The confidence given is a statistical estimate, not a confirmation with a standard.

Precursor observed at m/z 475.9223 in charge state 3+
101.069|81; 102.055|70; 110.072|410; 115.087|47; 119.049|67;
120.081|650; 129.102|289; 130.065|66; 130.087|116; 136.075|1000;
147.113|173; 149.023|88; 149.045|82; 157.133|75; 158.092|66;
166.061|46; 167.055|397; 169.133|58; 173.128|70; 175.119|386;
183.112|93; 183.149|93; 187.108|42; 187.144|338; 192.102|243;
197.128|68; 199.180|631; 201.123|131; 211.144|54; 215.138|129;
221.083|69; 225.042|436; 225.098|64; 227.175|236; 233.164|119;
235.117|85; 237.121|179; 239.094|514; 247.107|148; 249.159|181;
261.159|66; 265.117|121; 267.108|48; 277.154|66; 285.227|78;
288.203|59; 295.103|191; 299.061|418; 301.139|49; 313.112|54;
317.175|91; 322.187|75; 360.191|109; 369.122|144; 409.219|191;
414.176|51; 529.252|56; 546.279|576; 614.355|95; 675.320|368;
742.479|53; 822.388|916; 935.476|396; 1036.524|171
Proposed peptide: ILYTIFEHSFR (prob. 0.99)
Calculated mass: 1424.7452 Da
Precursor mass error: -0.1 ppm
Cleavages seen: 9 of 10
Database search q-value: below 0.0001
Measured neutral mass: 1424.745 Da
Peak labels: y1 = 175.119; y2 = 322.187; y3 = 409.219; y4 = 546.279; y5 = 675.320; y6 = 822.388; y7 = 935.476; y8 = 1036.524; b2 = 227.175; y1-NH3 = 158.092; y4-NH3 = 529.252; a2 = 199.180; internal-TI-CO = 187.144; internal-TI-H2O = 197.128; internal-TI = 215.138; internal-HS = 225.098; internal-IF-CO = 233.164; internal-YT-CO = 237.121; internal-YT-H2O = 247.107; internal-LY-CO = 249.159; internal-IF = 261.159; internal-YT = 265.117; internal-EH = 267.108; internal-LY = 277.154; internal-FEH = 414.176; imm(E) = 102.055; imm(H) = 110.072; imm(F) = 120.081; imm(Y) = 136.075

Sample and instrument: The sample was sourced from Schistosoma mansoni. Experimental condition: material: male posterior third (back end); time: adult, 45 days after mouse infection; sex: male. Digestion of the proteins employed trypsin.